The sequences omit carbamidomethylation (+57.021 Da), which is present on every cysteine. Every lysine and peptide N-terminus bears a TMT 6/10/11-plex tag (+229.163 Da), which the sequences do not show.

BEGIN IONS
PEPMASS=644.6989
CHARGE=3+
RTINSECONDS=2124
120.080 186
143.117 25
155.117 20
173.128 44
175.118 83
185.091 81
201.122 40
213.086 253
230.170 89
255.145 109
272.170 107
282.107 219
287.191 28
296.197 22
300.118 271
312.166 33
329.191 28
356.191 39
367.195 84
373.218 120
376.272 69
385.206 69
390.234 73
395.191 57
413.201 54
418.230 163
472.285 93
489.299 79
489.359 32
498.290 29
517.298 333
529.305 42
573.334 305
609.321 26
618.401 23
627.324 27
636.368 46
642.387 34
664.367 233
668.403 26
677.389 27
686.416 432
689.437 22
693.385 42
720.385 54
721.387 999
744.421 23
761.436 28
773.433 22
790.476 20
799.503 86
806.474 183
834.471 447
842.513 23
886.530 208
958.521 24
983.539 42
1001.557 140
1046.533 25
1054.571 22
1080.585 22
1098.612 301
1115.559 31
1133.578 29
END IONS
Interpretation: GMVFGIPDSILTVTPR (0.99)
Mods: only the fixed ones; Chemical formula: C85[13C]4H147N20[15N]O24S; Monoisotopic mass: 1931.0753 Da; Intensity explained: 86%; Bonds covered: 15 of 15; Neutral mass: 1931.075 Da; Stretches of unproven order: none
Peak labels: 175.118 [y1], 272.170 [y2], 373.218 [y3], 472.285 [y4], 573.334 [y5], 686.416 [y6], 799.503 [y7], 886.530 [y8], 1001.557 [y9], 1098.612 [y10], 287.191 [b1], 418.230 [b2], 517.298 [b3], 664.367 [b4], 721.387 [b5], 834.471 [b6], 1133.578 [b9], 255.145 [y2-NH3], 356.191 [y3-NH3], 668.403 [y6-H2O], 983.539 [y9-H2O], 390.234 [a2], 489.299 [a3], 636.368 [a4], 806.474 [a6], 173.128 [int SI-CO], 185.091 [int PD-CO], 201.122 [int SI], 213.086 [int PD], 282.107 [int PDS-H2O], 300.118 [int PDS], 413.201 [int IPDS], 120.080 [imm(F)], 230.170 [cleaved tag]

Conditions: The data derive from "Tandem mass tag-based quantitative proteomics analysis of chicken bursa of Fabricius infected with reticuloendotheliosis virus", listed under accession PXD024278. The sample was prepared from Gallus gallus. The study examines how reticuloendotheliosis virus infection changes the proteome of the chicken bursa of Fabricius over time. Uninfected control chickens were compared with chickens 7, 14, 21 and 28 days after intraperitoneal infection, three chickens per group, using TMT labelling with all groups pooled in each multiplexed set. Proteins were cut into peptides with trypsin. MS instrument: Q Exactive Plus | fragmentation: HCD.